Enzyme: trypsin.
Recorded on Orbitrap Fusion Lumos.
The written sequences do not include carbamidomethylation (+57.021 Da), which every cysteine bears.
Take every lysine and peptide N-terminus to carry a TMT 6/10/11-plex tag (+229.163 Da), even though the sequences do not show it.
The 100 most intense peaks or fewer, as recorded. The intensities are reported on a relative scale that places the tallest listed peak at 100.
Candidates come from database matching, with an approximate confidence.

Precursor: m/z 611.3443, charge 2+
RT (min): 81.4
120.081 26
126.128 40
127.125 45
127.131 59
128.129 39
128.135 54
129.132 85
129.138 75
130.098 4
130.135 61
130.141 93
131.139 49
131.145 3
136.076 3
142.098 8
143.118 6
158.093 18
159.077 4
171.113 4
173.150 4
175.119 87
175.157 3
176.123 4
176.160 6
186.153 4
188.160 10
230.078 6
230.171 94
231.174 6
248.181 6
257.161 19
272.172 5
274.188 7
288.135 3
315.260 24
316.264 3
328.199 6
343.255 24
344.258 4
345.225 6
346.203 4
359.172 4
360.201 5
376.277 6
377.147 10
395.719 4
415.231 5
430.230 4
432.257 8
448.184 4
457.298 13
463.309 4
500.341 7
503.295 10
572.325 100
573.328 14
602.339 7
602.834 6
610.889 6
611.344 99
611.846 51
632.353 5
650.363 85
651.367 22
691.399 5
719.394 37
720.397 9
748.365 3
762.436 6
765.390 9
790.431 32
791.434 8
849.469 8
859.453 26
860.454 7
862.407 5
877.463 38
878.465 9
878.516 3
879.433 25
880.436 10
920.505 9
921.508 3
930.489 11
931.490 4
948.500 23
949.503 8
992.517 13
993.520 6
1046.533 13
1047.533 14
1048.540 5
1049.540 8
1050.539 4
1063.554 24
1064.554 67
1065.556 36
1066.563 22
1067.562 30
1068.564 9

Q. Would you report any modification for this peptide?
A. No modifications to list.

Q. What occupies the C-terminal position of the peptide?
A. That is arginine (R).

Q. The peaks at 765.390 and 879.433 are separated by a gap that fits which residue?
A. Gap of 114.043 observed, consistent with residue mass 114.043 for asparagine (N).

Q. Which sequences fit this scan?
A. LNDFASAVR - 99%

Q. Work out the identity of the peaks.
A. 120.081 -> immonium F, 126.128 -> reporter, 127.125 -> reporter, 127.131 -> reporter, 128.129 -> reporter, 128.135 -> reporter, 129.132 -> reporter, 129.138 -> reporter, 130.135 -> reporter, 130.141 -> reporter, 131.139 -> reporter, 131.145 -> reporter, 143.118 -> internal-AV-CO, 158.093 -> y1-NH3, 159.077 -> internal-AS, 171.113 -> internal-AV, 175.119 -> y1, 176.123 -> y1 iso1, 230.078 -> internal-ND, 230.171 -> intact tag, 231.174 -> intact tag iso1, 257.161 -> y2-NH3, 274.188 -> y2, 315.260 -> a1, 316.264 -> a1 iso1, 328.199 -> y3-NH3, 343.255 -> b1, 344.258 -> b1 iso1, 345.225 -> y3, 377.147 -> internal-NDF, 415.231 -> y4-NH3, 432.257 -> y4, 448.184 -> internal-NDFA, 457.298 -> b2, 503.295 -> y5, 572.325 -> b3, 573.328 -> b3 iso1, 602.339 -> p-H2O^2+, 611.344 -> p^2+, 611.846 -> p^2+ iso1, 632.353 -> y6-H2O, 650.363 -> y6, 651.367 -> y6 iso1, 691.399 -> a4, 719.394 -> b4, 720.397 -> b4 iso1, 748.365 -> y7-NH3, 762.436 -> a5, 765.390 -> y7, 790.431 -> b5, 791.434 -> b5 iso1, 849.469 -> a6, 859.453 -> b6-H2O, 860.454 -> b6-H2O iso1, 862.407 -> y8-NH3, 877.463 -> b6, 878.465 -> b6 iso1, 879.433 -> y8, 880.436 -> y8 iso1, 920.505 -> a7, 921.508 -> a7 iso1, 930.489 -> b7-H2O, 931.490 -> b7-H2O iso1, 948.500 -> b7, 949.503 -> b7 iso1

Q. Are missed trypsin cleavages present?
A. None were missed.

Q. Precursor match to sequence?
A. That is an error of +2.0 ppm, since the calculated m/z is 611.3431.